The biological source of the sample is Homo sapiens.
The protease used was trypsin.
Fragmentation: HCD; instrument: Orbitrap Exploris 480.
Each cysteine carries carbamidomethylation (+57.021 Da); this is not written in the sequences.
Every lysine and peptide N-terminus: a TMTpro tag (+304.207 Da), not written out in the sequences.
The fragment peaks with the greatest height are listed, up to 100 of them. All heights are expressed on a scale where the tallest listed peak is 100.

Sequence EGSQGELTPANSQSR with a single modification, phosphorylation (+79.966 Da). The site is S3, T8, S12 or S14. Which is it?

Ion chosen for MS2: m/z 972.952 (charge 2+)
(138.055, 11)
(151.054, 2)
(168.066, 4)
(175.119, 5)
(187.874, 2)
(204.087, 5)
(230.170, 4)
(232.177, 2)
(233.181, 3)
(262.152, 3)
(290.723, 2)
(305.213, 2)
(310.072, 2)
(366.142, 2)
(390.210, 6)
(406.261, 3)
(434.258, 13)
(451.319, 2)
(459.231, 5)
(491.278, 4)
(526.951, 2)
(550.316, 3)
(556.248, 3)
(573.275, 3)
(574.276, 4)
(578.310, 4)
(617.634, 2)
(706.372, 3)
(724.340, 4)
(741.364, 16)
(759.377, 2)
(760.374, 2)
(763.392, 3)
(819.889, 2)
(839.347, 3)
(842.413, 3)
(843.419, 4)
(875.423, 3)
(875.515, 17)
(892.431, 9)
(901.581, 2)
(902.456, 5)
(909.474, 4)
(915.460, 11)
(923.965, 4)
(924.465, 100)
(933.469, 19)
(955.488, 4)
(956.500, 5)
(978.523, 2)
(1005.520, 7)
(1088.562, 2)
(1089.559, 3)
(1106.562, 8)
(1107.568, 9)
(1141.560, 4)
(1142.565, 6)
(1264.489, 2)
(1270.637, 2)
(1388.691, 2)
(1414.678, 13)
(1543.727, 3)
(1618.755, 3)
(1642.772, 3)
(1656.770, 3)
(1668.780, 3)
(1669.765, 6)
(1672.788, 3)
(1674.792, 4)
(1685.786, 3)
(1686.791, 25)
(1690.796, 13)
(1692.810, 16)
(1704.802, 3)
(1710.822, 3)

The location is S12: EGSQGELTPANS[Phospho]QSR. A modification at S12 accounts for y2 at 262.152 and y3 at 390.210, whereas one at S14 does not. Checked against y7 at 839.347, b8 at 1106.562 and b11 at 1388.691: S12 fits, no fit for T8. For b6 at 892.431, b7 at 1005.520 and b8 at 1106.562, S12 gives a match and placement on S3 gives none.

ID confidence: high
Assignments:
m/z 175.12: y1
m/z 262.15: y2
m/z 305.21: intact tag
m/z 390.21: y3
m/z 406.26: a1
m/z 434.26: b1
m/z 459.23: y4-H3PO4
m/z 491.28: b2
m/z 550.32: a3
m/z 573.28: y5-H3PO4
m/z 578.31: b3
m/z 706.37: b4
m/z 741.36: y7-H3PO4
m/z 763.39: b5
m/z 839.35: y7
m/z 842.41: y8-H3PO4
m/z 892.43: b6
m/z 923.97: parent-H3PO4++
m/z 955.49: y9-H3PO4
m/z 1005.52: b7
m/z 1088.56: b8-H2O
m/z 1089.56: b8-H2O isotope
m/z 1106.56: b8
m/z 1107.57: b8 isotope
m/z 1141.56: y11-H3PO4
m/z 1388.69: b11